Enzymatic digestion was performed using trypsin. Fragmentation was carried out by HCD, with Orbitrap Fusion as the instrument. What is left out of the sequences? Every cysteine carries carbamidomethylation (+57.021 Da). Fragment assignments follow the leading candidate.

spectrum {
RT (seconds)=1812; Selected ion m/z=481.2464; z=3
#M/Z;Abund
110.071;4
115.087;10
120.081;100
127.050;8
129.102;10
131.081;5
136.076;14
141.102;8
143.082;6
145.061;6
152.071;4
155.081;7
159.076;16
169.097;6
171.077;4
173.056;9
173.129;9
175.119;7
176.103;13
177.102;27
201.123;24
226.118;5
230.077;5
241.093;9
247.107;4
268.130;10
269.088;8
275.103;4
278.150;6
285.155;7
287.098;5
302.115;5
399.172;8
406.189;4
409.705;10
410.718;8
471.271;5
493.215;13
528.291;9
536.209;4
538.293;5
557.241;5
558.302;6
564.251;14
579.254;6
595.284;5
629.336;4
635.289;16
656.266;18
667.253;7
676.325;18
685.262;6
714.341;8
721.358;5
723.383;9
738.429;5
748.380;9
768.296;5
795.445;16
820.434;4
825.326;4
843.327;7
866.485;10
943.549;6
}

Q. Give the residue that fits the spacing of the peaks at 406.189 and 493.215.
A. Measured gap 87.026 versus residue mass 87.032: a match to serine (S).

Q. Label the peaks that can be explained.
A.
- 201.123: a(2)
- 635.289: y(6)
- 564.251: y(5)
- 493.215: y(4)
- 268.130: b(3)-H2O
- 748.380: y(7)
- 175.119: y(1)
- 595.284: b(6)
- 110.071: H immonium
- 406.189: y(3)

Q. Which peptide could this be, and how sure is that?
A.
#1 DLGAHTVLAASCAR (prob. 99%)

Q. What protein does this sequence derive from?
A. Protein THEM6 (Them6, Q5XIE1), residues 93 to 106.

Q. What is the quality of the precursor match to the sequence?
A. Calculated m/z: 481.2454; error: +2.1 ppm.